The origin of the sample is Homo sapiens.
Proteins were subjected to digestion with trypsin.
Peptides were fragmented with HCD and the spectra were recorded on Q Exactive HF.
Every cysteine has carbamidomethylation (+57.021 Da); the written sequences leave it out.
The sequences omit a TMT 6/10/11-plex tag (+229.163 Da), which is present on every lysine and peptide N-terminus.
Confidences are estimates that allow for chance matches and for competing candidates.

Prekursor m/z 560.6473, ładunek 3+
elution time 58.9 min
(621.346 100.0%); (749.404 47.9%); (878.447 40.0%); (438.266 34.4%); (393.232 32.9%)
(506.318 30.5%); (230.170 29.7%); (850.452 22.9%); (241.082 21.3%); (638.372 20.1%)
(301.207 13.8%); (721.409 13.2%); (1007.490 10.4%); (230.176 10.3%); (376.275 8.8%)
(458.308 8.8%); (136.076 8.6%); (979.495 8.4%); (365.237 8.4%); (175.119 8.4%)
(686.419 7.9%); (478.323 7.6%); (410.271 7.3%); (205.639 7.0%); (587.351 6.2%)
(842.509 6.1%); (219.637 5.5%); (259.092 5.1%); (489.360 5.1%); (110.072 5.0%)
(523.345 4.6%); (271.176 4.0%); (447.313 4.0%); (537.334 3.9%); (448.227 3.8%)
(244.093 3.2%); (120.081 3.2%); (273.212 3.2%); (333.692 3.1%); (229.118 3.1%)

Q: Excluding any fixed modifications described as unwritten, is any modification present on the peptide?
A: None to report.

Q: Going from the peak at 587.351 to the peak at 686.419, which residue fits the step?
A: The difference is 99.068, which corresponds to valine (V), residue mass 99.068.

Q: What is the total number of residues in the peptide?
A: 14 amino acid residues.

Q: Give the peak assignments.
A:
175.119 → y1 +R
458.308 → y4 +GII
587.351 → y5 +E
686.419 → y6 +V
842.509 → y8 +GV
301.207 → b1 +A
438.266 → b2 +H
219.637 → b2^2
537.334 → b3 +V
333.692 → b4^2 +E
448.227 → b7^2 +GDG
271.176 → y2-17
273.212 → a1
410.271 → a2
110.072 → Imm-H
230.170 → whole tag

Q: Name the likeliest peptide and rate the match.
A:
1) AHVEGDGVVEGIIR, 99%